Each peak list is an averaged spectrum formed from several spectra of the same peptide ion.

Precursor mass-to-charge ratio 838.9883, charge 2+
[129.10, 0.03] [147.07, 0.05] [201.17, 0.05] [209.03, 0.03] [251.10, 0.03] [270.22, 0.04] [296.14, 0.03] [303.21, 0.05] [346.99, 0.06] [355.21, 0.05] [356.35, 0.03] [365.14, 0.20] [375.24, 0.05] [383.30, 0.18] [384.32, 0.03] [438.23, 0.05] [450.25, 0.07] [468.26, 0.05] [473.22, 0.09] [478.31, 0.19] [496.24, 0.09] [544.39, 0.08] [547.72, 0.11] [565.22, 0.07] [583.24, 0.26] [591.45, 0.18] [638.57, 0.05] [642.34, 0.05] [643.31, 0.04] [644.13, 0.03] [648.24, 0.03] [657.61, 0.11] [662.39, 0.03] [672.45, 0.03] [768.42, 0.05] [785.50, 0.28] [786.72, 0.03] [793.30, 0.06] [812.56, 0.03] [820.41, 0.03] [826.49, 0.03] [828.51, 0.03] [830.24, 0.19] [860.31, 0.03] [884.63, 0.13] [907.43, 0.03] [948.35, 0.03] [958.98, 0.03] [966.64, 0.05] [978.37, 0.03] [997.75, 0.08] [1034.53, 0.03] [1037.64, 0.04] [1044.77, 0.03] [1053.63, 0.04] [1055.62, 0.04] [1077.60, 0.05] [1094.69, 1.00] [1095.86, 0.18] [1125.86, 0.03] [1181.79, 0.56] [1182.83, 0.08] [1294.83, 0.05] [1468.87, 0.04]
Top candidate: Q[-17.0265]PSSLSPLVQLAGIRK
Reliability: 0.99
Bonds covered: 13 of 15
From protein: Spermidine/putrescine import ATP-binding protein PotA (potA, P69874)
Protein's organism: Escherichia coli
Marked peaks:
- y1-H2O, 129.10
- y1, 147.07
- b2, 209.03
- b3, 296.14
- y2, 303.21
- a4, 355.21
- b4-H2O, 365.14
- b4, 383.30
- b4 13C, 384.32
- a5, 468.26
- y4, 473.22
- b5-H2O, 478.31
- b5, 496.24
- y5, 544.39
- y10++, 547.72
- b6-H2O, 565.22
- b6, 583.24
- y11++, 591.45
- y6, 657.61
- b7-H2O, 662.39
- y7-NH3, 768.42
- y7, 785.50
- b8, 793.30
- precursor-H2O++, 830.24
- y8, 884.63
- y9, 997.75
- y10-NH3, 1077.60
- y10, 1094.69
- y10 13C, 1095.86
- y11, 1181.79
- y11 13C, 1182.83
- y12, 1294.83
- y14, 1468.87

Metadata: The sample material stems from Escherichia coli. Note that fragmentation was by HCD. The fragment scans are low resolution (about ±0.5 m/z).